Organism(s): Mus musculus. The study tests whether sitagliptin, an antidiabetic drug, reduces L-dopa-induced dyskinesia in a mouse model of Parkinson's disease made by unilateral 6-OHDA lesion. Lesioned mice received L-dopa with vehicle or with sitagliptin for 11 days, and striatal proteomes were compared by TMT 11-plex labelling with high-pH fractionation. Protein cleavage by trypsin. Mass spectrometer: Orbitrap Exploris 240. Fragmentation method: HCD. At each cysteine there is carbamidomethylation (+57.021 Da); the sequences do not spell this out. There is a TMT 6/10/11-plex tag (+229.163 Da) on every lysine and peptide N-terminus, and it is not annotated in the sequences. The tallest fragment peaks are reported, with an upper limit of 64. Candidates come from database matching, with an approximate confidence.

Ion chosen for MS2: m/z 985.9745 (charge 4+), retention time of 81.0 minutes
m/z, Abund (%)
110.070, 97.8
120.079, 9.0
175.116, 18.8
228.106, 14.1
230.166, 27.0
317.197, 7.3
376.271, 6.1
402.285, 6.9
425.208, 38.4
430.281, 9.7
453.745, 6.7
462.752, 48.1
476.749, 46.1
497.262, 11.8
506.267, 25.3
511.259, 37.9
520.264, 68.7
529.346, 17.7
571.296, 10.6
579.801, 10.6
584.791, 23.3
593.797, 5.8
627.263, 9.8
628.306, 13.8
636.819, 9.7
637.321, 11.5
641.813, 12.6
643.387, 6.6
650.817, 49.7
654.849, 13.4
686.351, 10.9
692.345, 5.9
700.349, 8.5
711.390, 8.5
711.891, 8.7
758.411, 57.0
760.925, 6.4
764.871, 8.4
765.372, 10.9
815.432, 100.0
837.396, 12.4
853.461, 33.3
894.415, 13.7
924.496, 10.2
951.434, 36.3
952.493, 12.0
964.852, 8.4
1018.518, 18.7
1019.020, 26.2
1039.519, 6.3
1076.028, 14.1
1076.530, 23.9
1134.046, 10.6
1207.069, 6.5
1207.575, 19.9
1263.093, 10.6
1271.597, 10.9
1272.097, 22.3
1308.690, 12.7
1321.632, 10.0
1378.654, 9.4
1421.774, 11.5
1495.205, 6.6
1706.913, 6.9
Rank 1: SIVNN[Deamidated]GHSFNVEFDDSQDNAVLKGGPLSDSYR
Estimated probability: 0.99
Chemical formula: C165[13C]8H264N44[15N]2O59
Calculated monoisotopic mass: 3939.9281 Da
Explained intensity: 80%
Cleavages seen: 24 of 31
Precursor neutral mass: 3939.869 Da
Order taken from the database: F13-D14, S16-D18, N19-A20, P26-L27, S28-D29, S30-Y31
Assigned peaks:
110.070,imm H
120.079,imm F
175.116,y1
230.166,tag ion
317.197,b1
402.285,a2
425.208,y3
430.281,b2
476.749,b7++
511.259,b8-H2O++
520.264,b8++
529.346,b3
584.791,b9-H2O++
593.797,b9++
627.263,y5
641.813,b10-H2O++
643.387,b4
650.817,b10++
654.849,y10++
700.349,b11++
711.390,y11++
711.891,y11++ M+1
758.411,b5
760.925,y12++
764.871,b12++
765.372,b12++ M+1
815.432,b6
837.396,y7
853.461,y14++
894.415,y8
924.496,a7
951.434,y9
952.493,b7
1018.518,y17++
1019.020,y17++ M+1
1039.519,b8
1076.028,y18++
1076.530,y18++ M+1
1207.069,y20++
1263.093,y21-NH3++
1271.597,y21++
1272.097,y21++ M+1
1308.690,y10
1421.774,y11
1495.205,y25++